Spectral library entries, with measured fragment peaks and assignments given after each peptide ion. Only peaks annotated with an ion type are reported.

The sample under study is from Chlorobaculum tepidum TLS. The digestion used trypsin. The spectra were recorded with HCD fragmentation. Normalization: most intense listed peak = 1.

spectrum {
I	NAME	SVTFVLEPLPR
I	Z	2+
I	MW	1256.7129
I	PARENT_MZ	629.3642
183.150 0.04 [int. PL-CO] | 187.108 0.20 [b2] | 201.124 0.07 [int. VT] |
211.143 0.05 [int. PL] | 213.160 0.06 [int. VL] | 215.139 0.06 [int. LE-CO] |
219.149 0.06 [int. FV-CO] | 221.128 0.31 [int. TF-CO] | 243.134 0.10 [int. LE] |
247.144 0.04 [int. FV] | 249.124 0.26 [int. TF] | 255.145 0.12 [y2-NH3] |
270.145 0.31 [b3-H2O] | 272.172 0.11 [y2] | 288.156 0.21 [b3] |
348.192 0.13 [int. VTF] | 412.255 0.08 [y7++] | 417.214 0.32 [b4-H2O] |
435.225 0.08 [b4] | 465.283 0.06 [y4-NH3] | 482.309 0.84 [y4] |
516.283 0.11 [b5-H2O] | 611.353 0.34 [y5] | 724.437 1.00 [y6] |
823.506 0.64 [y7] | 970.574 0.34 [y8] | 1071.623 0.42 [y9]
}
Reliability: 99%

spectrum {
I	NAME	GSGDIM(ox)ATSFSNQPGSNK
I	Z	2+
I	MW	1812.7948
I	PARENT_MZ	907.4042
184.072 0.06 [b3-H2O] | 244.129 0.04 [y2-NH3] | 260.087 0.05 [int. SGD] |
261.156 0.08 [y2] | 299.099 0.05 [b4-H2O] | 317.110 0.18 [b4] |
348.188 0.07 [y3] | 356.158 0.06 [int. PGSN] | 402.199 0.12 [a5] |
405.210 0.08 [y4] | 430.194 0.06 [b5] | 484.252 0.11 [y5-H2O] |
485.236 0.10 [y5-NH3] | 502.262 1.00 [y5] | 513.231 0.10 [b6-CH4SO] |
584.267 0.06 [b7-CH4SO] | 612.311 0.05 [y6-H2O] | 613.294 0.12 [y6-NH3] |
744.363 0.07 [y7] | 831.395 0.14 [y8] | 978.462 0.10 [y9] |
1065.495 0.16 [y10] | 1166.541 0.17 [y11] | 1220.557 0.04 [y12-NH3] |
1237.580 0.18 [y12] | 1320.612 0.08 [y13-CH4SO] | 1384.616 0.07 [y13]
}
Reliability: 99%

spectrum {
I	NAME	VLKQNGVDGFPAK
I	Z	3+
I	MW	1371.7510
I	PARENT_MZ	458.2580
185.165 0.55 [a2] | 200.139 0.05 [y2-H2O] | 201.123 0.12 [y2-NH3] |
213.160 0.17 [b2] | 218.150 0.16 [y2] | 257.161 0.07 [int. KQ] |
297.192 0.06 [y3-H2O] | 315.203 1.00 [y3] | 320.125 0.08 [int. DGF] |
428.226 0.07 [int. KQNG] | 519.293 0.31 [y5] | 580.806 0.09 [y11++] |
616.310 0.05 [y6-H2O] | 623.352 0.06 [b6-NH3] | 634.320 0.57 [y6] |
640.377 0.10 [b6] | 790.408 0.06 [y8] | 904.455 0.08 [y9] |
1015.488 0.09 [y10-NH3]
}
Reliability: 99%

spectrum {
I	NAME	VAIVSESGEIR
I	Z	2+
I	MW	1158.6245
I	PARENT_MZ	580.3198
185.129 0.03 [int. AI] | 185.165 0.31 [int. IV-CO] | 187.071 0.01 [int. GE] |
187.108 0.02 [int. VS] | 213.160 0.11 [int. IV] | 271.177 0.02 [y2-NH3] |
274.104 0.02 [int. ESG] | 284.197 0.25 [b3] | 288.203 0.10 [y2] |
300.192 0.01 [int. IVS] | 355.271 0.03 [a4] | 383.266 0.02 [b4] |
417.246 0.01 [y3] | 474.267 0.06 [y4] | 486.260 0.01 [y9-H2O++] |
561.299 0.18 [y5] | 672.330 0.01 [y6-H2O] | 690.342 0.15 [y6] |
759.364 0.03 [y7-H2O] | 760.350 0.01 [y7-NH3] | 777.373 1.00 [y7] |
858.432 0.03 [y8-H2O] | 859.423 0.01 [y8-NH3] | 876.441 0.75 [y8] |
989.526 0.22 [y9] | 1060.563 0.09 [y10]
}
Reliability: 99%